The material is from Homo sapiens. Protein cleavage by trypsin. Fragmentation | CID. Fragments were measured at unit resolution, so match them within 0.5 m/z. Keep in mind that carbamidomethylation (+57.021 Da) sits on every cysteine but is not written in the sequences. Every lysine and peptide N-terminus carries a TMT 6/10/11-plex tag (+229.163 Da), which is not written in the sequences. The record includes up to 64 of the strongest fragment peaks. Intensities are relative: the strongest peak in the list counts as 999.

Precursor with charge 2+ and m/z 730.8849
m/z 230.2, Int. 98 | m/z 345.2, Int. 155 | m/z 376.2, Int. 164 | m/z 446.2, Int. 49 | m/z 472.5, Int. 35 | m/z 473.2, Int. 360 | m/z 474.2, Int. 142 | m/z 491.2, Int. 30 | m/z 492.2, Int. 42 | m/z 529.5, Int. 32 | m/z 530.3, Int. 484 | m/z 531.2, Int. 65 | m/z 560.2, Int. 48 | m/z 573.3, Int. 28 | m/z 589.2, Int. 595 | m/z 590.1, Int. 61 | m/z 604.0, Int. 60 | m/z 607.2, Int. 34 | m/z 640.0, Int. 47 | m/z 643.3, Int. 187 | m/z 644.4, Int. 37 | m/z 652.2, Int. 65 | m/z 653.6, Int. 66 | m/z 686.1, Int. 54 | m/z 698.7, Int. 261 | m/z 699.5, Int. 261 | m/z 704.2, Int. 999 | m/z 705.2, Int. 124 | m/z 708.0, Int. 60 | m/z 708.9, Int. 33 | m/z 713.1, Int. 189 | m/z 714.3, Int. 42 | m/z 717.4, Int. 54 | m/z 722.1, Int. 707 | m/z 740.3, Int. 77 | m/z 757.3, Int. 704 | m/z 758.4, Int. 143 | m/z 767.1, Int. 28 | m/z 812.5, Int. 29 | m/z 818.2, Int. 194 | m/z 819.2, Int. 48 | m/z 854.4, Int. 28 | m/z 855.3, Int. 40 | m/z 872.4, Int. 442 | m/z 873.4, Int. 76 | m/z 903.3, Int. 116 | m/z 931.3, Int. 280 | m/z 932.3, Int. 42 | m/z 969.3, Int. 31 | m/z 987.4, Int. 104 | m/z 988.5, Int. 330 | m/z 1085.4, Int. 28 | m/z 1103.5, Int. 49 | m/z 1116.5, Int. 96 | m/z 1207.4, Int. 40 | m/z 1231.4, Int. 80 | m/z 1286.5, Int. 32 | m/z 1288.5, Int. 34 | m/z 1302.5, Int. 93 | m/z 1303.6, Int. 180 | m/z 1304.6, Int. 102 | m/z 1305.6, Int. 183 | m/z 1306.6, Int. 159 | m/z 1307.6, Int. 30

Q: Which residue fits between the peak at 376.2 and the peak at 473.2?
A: Gap: 97.0 | Match: proline (P) | Residue mass: 97.1

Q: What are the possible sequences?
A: DEDDNLGPK - 99%

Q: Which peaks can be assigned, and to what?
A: b4 at 704.2, parent-H2O 2+ at 722.1, y5 at 757.3, b3 at 589.2, y3 at 530.3, y6 at 872.4, y2 at 473.2, b7 at 988.5, b6 at 931.3, b5 at 818.2, y4 at 643.3, y1 at 376.2, b1 at 345.2, y5 isotope at 758.4, b2 at 474.2, b4 isotope at 705.2, y7 at 987.4, y8 at 1116.5, y5-NH3 at 740.3, y6 isotope at 873.4, y3 isotope at 531.2, b3 isotope at 590.1, b4-H2O at 686.1, a2 at 446.2, b5 isotope at 819.2, b6 isotope at 932.3, y6-NH3 at 855.3, y4 isotope at 644.4, y6-H2O at 854.4, b8 at 1085.4